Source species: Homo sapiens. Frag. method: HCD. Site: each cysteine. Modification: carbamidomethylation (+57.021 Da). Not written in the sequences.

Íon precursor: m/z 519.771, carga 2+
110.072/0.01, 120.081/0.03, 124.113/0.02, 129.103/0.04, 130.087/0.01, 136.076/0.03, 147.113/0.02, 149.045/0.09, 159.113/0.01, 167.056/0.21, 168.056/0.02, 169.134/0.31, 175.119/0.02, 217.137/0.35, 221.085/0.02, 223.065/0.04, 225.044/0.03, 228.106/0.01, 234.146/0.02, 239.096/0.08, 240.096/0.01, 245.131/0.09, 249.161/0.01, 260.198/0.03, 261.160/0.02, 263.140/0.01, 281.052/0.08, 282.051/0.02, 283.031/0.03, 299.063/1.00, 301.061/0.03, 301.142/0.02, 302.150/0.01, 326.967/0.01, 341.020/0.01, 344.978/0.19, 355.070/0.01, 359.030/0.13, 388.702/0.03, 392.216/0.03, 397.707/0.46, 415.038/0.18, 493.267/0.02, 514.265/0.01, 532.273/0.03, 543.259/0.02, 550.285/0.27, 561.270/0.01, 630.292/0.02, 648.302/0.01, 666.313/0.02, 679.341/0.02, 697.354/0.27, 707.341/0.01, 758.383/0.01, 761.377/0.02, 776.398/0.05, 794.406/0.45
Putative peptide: LMPFGTGTSK
Chance of being right: 0.99
Alternative assignments: n/a
Mods: none
Molecular formula: C46H75N11O14S
Intensity explained: 44%
Protein: Cytochrome P450 7B1 (CYP7B1, O75881)
Order not shown by the fragments: L1-M2, G7-T8
What each peak is:
| m/z | ion |
|---|---|
| 147.113 | y1 +K |
| 234.146 | y2 +S |
| 392.216 | y4 +GT |
| 493.267 | y5 +T |
| 550.285 | y6 +G |
| 697.354 | y7 +F |
| 794.406 | y8 +P |
| 397.707 | y8++ |
| 245.131 | b2 +LM |
| 129.103 | y1-H2O |
| 130.087 | y1-NH3 |
| 532.273 | y6-H2O |
| 679.341 | y7-H2O |
| 776.398 | y8-H2O |
| 388.702 | y8-H2O++ |
| 217.137 | a2 |
| 302.150 | PFG internal |
| 561.270 | PFGTGT internal |
| 120.081 | imm(F) |